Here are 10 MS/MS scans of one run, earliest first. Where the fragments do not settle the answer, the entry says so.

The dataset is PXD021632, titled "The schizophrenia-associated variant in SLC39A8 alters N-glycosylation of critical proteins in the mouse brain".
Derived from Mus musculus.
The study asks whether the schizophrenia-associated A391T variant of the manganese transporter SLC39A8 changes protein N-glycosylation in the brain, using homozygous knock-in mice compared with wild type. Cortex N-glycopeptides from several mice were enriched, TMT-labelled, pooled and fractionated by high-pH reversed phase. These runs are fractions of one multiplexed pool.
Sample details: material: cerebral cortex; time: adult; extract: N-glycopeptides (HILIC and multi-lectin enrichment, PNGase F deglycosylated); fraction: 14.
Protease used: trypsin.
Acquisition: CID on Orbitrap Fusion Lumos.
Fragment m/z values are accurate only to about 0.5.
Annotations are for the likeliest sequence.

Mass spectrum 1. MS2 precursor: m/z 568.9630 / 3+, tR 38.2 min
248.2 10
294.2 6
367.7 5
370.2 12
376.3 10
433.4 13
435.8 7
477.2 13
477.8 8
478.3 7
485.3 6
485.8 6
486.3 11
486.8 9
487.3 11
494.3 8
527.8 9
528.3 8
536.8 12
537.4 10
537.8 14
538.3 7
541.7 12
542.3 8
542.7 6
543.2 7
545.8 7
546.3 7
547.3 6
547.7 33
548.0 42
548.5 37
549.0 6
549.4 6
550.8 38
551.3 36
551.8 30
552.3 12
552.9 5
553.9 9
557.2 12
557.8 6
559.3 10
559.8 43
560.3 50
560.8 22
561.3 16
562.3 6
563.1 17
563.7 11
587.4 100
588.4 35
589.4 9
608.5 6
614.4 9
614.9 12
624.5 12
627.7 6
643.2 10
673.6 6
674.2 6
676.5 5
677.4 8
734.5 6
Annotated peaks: y(1) +K[+229.1629] 376.3; y(3) +PN 587.4; y(4) +M[+15.9949] 734.5; y(7)++ +N[+0.9840]MT 541.7; b(4) 624.5; b(5)++ +N[+0.9840] 370.2; b(6)++ +M 435.8; b(7)++ +T 486.3; b(8)++ +M[+15.9949] 559.8; b(9)++ +P 608.5; b(8)-H2O++ 550.8; precursor-H2O+++ 563.1; y(3) M+1 588.4
Leading candidate: [+229.1629]-SVAHN[+0.9840]MTM[+15.9949]PNK[+229.1629]
Match confidence: very likely, 95%
Runners-up: nothing close
Modifications: a TMT 6/10/11-plex tag on the N-terminus, deamidation on N5, oxidation on M8 and a TMT 6/10/11-plex tag on K11 | Backbone bonds with an ion: 7 of 10 | Precursor neutral mass: 1703.867 Da

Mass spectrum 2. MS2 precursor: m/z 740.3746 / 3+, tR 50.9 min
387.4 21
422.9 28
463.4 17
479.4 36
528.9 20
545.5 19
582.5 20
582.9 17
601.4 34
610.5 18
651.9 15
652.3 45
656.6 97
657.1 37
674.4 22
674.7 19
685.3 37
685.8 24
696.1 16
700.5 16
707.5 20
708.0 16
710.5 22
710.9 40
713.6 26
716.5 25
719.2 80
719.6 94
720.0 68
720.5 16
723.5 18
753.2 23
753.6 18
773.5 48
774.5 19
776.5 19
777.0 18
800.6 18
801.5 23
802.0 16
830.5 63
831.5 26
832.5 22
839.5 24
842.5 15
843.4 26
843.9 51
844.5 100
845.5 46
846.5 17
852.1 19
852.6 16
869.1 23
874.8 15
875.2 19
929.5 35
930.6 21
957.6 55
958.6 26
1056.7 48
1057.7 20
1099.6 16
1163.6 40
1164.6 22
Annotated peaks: y(5) 601.4; y(6) +N[+0.9840] 716.5; y(7) +N 830.5; y(8) +V 929.5; y(10) +SM[+15.9949] 1163.6; y(10)++ 582.5; y(15)++ 802.0; b(4) 674.4; b(6) +VA 844.5; b(7) +I 957.6; b(8) +V 1056.7; b(5) or y(14)++ 773.5; y(7) M+1 831.5; b(6) M+1 845.5; y(8) M+1 930.6; b(7) M+1 958.6; b(8) M+1 1057.7; y(10) M+1 1164.6
Leading candidate: [+229.1629]-C[+57.0215]NLGVAIVSM[+15.9949]VNN[+0.9840]STTHR
Match confidence: likely, 75%
Runners-up: [+229.1629]-C[+57.0215]NLGVAIVSM[+15.9949]VN[+0.9840]NSTTHR (long shot, 15%)
Protein match: Vesicular glutamate transporter 1 (Slc17a7, Q3TXX4) | Residues: 81-98 | Precursor neutral mass: 2218.102 Da

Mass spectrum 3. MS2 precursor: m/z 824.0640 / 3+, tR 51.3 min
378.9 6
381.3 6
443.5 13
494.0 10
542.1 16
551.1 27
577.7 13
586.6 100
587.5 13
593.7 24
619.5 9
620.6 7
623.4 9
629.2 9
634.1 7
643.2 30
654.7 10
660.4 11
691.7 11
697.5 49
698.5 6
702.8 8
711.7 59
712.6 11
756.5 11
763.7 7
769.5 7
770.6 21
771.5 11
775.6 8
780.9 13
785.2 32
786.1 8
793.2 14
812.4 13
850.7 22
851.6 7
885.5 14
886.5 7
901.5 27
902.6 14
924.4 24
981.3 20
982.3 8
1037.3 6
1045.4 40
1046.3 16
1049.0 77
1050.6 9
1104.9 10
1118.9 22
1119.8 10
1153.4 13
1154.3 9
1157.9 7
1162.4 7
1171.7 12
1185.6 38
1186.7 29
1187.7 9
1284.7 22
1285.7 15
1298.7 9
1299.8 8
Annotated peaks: none
Leading candidate: no peptide assigned
Precursor neutral mass: 2469.170 Da

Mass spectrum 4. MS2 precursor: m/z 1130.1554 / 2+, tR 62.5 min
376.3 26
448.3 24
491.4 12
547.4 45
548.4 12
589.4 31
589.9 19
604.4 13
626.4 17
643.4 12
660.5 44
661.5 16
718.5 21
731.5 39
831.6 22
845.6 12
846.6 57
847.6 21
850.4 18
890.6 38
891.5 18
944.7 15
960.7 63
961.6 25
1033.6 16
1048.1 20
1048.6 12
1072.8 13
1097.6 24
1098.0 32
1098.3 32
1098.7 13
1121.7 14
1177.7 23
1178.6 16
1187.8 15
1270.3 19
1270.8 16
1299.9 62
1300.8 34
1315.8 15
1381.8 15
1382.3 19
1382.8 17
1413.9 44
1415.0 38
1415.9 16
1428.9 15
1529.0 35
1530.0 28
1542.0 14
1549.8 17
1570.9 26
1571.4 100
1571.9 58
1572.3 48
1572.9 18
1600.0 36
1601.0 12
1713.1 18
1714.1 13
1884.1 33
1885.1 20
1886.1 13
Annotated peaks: y(1) +K[+229.1629] 376.3; y(2) +N[+0.9840] 491.4; y(3) +I 604.4; y(4) +N 718.5; y(5) +L 831.6; y(6) +I 944.7; y(7) +Q 1072.8; y(9) +NL 1299.9; y(11) +NN[+0.9840] 1529.0; y(12) +A 1600.0; y(13) +L 1713.1; b(2) +[+229.1629]-FA 448.3; b(3) +V 547.4; b(4) +L 660.5; b(5) +A 731.5; b(6) +N 845.6; b(7) +N[+0.9840] 960.7; b(9) +NL 1187.8; b(10) +Q 1315.8; b(11) +I 1428.9; b(12) +L 1542.0; b(15) +NIN[+0.9840] 1884.1; b(3) M+1 548.4; b(4) M+1 661.5; b(7) M+1 961.6; y(9) M+1 1300.8; y(11) M+1 1530.0; y(12) M+1 1601.0; y(13) M+1 1714.1; b(15) M+1 1885.1
Leading candidate: [+229.1629]-FAVLANN[+0.9840]NLQILNIN[+0.9840]K[+229.1629]
Match confidence: likely, 75%
Runners-up: [+229.1629]-FAVLAN[+0.9840]NNLQILNIN[+0.9840]K[+229.1629] (long shot, 20%)
Protein match: Neural cell adhesion molecule 2 (Ncam2, O35136) | Residues: 163-178 | Precursor neutral mass: 2258.296 Da

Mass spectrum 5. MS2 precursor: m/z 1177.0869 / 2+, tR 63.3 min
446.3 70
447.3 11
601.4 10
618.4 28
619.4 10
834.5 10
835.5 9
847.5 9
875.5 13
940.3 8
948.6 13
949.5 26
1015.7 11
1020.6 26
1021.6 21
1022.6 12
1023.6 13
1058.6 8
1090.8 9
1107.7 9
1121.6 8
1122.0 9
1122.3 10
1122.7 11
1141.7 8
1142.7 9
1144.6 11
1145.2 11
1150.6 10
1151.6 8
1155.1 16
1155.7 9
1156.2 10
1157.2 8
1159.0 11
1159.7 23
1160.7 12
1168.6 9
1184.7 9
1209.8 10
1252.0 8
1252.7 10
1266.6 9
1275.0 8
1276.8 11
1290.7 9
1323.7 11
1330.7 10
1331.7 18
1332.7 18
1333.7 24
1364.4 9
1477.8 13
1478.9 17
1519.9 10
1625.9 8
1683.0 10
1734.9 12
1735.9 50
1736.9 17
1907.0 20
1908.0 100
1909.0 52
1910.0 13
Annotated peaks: y(3) +QNK[+229.1629] 618.4; y(5) +TD 834.5; y(6) +W 1020.6; y(8) +FY 1330.7; y(9) +F 1477.8; y(13) 1907.0; b(2) +[+229.1629]-TD 446.3; b(6) 875.5; b(9) +FFY 1332.7; b(12) +WTD 1734.9; y(3)-NH3 601.4; a(6) 847.5; a(8) 1141.7; b(2) M+1 447.3; y(3) M+1 619.4; y(6) M+1 1021.6
Leading candidate: [+229.1629]-TDPQGFFFYWTDQNK[+229.1629] selected as M+1
Match confidence: likely, 75%
Runners-up: [+229.1629]-TDPQGFFFYWTDQN[+0.9840]K[+229.1629] (long shot, 5%)
Precursor neutral mass: 2352.159 Da (M+1 peak)

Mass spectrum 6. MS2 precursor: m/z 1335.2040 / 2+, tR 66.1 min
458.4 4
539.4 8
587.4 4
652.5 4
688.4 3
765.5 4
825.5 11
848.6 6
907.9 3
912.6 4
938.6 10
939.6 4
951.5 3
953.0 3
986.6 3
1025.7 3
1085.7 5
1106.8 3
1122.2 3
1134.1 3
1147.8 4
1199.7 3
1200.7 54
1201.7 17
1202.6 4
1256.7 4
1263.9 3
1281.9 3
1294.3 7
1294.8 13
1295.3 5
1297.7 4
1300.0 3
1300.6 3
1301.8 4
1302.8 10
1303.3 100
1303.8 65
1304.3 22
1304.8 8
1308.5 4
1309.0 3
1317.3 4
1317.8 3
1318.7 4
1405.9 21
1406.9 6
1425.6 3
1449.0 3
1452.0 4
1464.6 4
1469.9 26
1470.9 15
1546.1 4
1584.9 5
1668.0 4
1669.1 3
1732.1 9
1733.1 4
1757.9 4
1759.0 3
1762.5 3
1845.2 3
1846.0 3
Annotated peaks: y(2) +YK[+229.1629] 539.4; y(3) +I 652.5; y(4) +L 765.5; y(5) +M[+15.9949] 912.6; y(6) +I 1025.7; y(10) 1469.9; y(11) +N[+0.9840] 1584.9; y(12) +F 1732.1; y(13) +I 1845.2; y(16)++ +ETH 1106.8; b(2) +[+229.1629]-IN[+0.9840] 458.4; b(3) +E 587.4; b(4) +T 688.4; b(5) +H 825.5; b(6) +I 938.6; b(7) +F 1085.7; b(8) +N[+0.9840] 1200.7; b(13) 1757.9; y(10)-H2O 1452.0; b(6) M+1 939.6; b(8) M+1 1201.7; y(10) M+1 1470.9; y(12) M+1 1733.1; b(13) M+1 1759.0; y(13) M+1 1846.0
Leading candidate: [+229.1629]-IN[+0.9840]ETHIFN[+0.9840]GSNWIM[+15.9949]LIYK[+229.1629]
Match confidence: near certain, 98%
Runners-up: nothing close
Modifications: a TMT 6/10/11-plex tag on the N-terminus, deamidation on N2, deamidation on N8, oxidation on M14 and a TMT 6/10/11-plex tag on K18 | Backbone bonds with an ion: 12 of 17 | Protein match: Cation-dependent mannose-6-phosphate receptor (M6pr, P24668) | Residues: 107-124 | Precursor neutral mass: 2668.393 Da

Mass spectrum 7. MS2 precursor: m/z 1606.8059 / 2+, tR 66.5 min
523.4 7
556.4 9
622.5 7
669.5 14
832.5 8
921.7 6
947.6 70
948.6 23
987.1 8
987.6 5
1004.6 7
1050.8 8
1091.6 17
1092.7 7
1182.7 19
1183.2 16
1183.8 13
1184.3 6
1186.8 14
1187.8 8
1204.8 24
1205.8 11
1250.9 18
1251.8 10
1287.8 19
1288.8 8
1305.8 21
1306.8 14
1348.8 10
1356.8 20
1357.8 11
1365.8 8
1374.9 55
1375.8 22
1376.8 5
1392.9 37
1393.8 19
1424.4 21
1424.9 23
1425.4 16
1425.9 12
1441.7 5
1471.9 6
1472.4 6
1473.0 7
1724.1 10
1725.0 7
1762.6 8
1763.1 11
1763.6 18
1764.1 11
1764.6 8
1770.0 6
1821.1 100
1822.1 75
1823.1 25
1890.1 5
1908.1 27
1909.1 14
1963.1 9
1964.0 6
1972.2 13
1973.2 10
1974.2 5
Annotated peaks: y(2) +FK[+229.1629] 523.4; y(3) +V 622.5; y(5) +WI 921.7; y(6) +E 1050.8; y(8) +TV 1250.9; y(9) +D 1365.8; y(12) +PC[+57.0215]T 1724.1; y(13) +P 1821.1; y(14) +S 1908.1; b(2) +[+229.1629]-YY 556.4; b(3) +I 669.5; b(4) +Y 832.5; b(5) +N[+0.9840] 947.6; b(6) +G 1004.6; b(7) +S 1091.6; b(8) +L 1204.8; b(9) +T 1305.8; b(10) +S 1392.9; b(15) 1963.1; y(9)-NH3 1348.8; y(14)-H2O 1890.1; b(6)-NH3 987.6; b(8)-H2O 1186.8; b(9)-H2O 1287.8; b(10)-H2O 1374.9; b(11)-H2O 1471.9; b(11)-NH3 1473.0; b(5) M+1 948.6; b(7) M+1 1092.7; b(8) M+1 1205.8; y(8) M+1 1251.8; b(9) M+1 1306.8; b(10) M+1 1393.8; y(12) M+1 1725.0; y(13) M+1 1822.1; y(14) M+1 1909.1; b(15) M+1 1964.0
Leading candidate: [+229.1629]-YYIYN[+0.9840]GSLTSPPC[+57.0215]TDTVEWIVFK[+229.1629]
Match confidence: near certain, 98%
Runners-up: nothing close
Modifications: a TMT 6/10/11-plex tag on the N-terminus, deamidation on N5, carbamidomethylation on C13 and a TMT 6/10/11-plex tag on K23 | Backbone bonds with an ion: 16 of 22 | Protein match: Receptor-type tyrosine-protein phosphatase zeta (Ptprz1, B9EKR1) | Residues: 228-250 | Precursor neutral mass: 3211.597 Da

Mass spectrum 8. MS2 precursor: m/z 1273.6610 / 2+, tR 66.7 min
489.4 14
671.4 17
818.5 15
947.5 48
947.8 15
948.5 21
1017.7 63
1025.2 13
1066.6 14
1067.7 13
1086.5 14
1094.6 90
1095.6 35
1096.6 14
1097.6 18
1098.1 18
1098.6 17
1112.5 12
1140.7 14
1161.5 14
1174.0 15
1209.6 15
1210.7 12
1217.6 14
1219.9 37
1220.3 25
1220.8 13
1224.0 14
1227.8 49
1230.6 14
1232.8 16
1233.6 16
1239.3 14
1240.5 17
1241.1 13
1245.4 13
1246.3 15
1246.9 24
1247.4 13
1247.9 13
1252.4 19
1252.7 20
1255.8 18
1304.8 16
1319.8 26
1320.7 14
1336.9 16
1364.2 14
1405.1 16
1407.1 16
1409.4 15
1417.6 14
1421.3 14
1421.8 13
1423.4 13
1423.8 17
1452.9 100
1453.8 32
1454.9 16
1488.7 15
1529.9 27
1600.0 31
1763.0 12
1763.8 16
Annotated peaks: y(2) +IK[+229.1629] 489.4; y(7) 1017.7; y(9) +PL 1227.8; y(11) +PQ 1452.9; y(12) +F 1600.0; b(3) +[+229.1629]-FMY 671.4; b(4) +F 818.5; b(5) +E 947.5; b(6) +F 1094.6; b(8) +PQ 1319.8; b(10) +PL 1529.9; a(6) 1066.6; b(6) M+1 1095.6; b(8) M+1 1320.7; y(11) M+1 1453.8
Leading candidate: [+229.1629]-FMYFEFPQPLPVC[+57.0215]GDIK[+229.1629]
Match confidence: very likely, 90%
Runners-up: nothing close
Modifications: a TMT 6/10/11-plex tag on the N-terminus, carbamidomethylation on C13 and a TMT 6/10/11-plex tag on K17 | Backbone bonds with an ion: 7 of 16 | Protein match: Phosphatidylinositol 3,4,5-trisphosphate 3-phosphatase and dual-specificity protein phosphatase PTEN (Pten, O08586) | Residues: 238-254 | Precursor neutral mass: 2545.307 Da

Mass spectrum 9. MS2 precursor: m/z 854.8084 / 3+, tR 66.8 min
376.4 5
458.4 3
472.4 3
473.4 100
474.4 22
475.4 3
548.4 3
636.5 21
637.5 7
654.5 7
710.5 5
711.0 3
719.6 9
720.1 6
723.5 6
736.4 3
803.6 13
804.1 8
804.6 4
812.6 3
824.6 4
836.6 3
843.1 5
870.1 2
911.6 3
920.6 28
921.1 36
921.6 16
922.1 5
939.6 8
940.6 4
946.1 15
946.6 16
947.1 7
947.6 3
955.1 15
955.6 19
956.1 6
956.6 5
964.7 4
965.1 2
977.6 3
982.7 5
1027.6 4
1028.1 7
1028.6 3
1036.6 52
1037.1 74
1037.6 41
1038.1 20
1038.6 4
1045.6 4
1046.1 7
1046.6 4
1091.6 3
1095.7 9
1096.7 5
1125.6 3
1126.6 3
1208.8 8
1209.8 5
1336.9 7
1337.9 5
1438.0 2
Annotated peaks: y(1) +K[+229.1629] 376.4; y(2) +P 473.4; y(3) +Y 636.5; y(5) +TS 824.6; y(6) +N[+0.9840] 939.6; y(7) +W 1125.6; b(2) +[+229.1629]-LD 458.4; b(4) +PV 654.5; b(7) +SLQ 982.7; b(8) +I 1095.7; b(9) +L 1208.8; b(10) +Q 1336.9; b(11) +T 1438.0; b(11)++ 719.6; b(12)++ +W 812.6; b(13)++ +N[+0.9840] 870.1; b(14)++ +T 920.6; b(16)++ +SY 1045.6; y(14)-H2O++ 946.1; b(6)-H2O 836.6; b(7)-H2O 964.7; b(11)-H2O++ 710.5; b(12)-H2O++ 803.6; b(16)-H2O++ 1036.6; y(14)++ or b(15)-H2O++ 955.1; y(2) M+1 474.4; y(3) M+1 637.5; y(6) M+1 940.6; b(8) M+1 1096.7; y(7) M+1 1126.6; b(9) M+1 1209.8; b(10) M+1 1337.9
Leading candidate: [+229.1629]-LDPVSLQILQTWN[+0.9840]TSYPK[+229.1629]
Match confidence: near certain, 99%
Runners-up: nothing close
Modifications: a TMT 6/10/11-plex tag on the N-terminus, deamidation on N13 and a TMT 6/10/11-plex tag on K18 | Backbone bonds with an ion: 13 of 17 | Protein match: Noelin (Olfm1, O88998) | Residues: 382-399 | Precursor neutral mass: 2561.403 Da

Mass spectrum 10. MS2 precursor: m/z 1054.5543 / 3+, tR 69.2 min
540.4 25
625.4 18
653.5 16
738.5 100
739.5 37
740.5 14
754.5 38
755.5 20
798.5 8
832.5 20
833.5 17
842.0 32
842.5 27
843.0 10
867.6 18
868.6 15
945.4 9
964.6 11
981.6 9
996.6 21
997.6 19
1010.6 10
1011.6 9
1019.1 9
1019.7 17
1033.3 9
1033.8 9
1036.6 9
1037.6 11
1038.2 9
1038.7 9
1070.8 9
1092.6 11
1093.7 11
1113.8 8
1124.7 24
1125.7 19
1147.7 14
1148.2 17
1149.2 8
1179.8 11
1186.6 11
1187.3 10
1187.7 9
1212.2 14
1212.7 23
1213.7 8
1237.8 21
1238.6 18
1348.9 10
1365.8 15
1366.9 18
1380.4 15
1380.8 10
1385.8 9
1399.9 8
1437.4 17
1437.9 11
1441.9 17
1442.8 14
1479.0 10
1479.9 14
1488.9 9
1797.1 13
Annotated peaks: y(4) 540.4; y(5) +L 653.5; y(6) +T 754.5; y(7) +I 867.6; y(8) +E 996.6; y(9) +Q 1124.7; y(10) +L 1237.8; y(11) +Q 1365.8; y(12) +L 1479.0; y(20)++ 1212.2; b(3) +[+229.1629]-FTF 625.4; b(4) +I 738.5; b(6) +PE 964.6; b(7) +Q 1092.6; b(8) +S 1179.8; b(10) +FD 1441.9; b(12)++ +QL 842.0; b(15)++ +LQL 1019.1; b(17)++ +QE 1147.7; b(4) M+1 739.5; y(6) M+1 755.5; y(9) M+1 1125.7; b(10) M+1 1442.8
Leading candidate: [+229.1629]-FTFIPEQSFDQLLQLQEITLHNNR selected as M+1
Match confidence: toss-up, 45%
Runners-up: [+229.1629]-FTFIPEQSFDQLLQLQ[+0.9840]EITLHNNR (long shot, 20%); [+229.1629]-FTFIPEQSFDQ[+0.9840]LLQLQEITLHNNR (long shot, 10%); [+229.1629]-FTFIPEQSFDQLLQ[+0.9840]LQEITLHNNR (long shot, 5%)
Precursor neutral mass: 3160.641 Da (M+1 peak)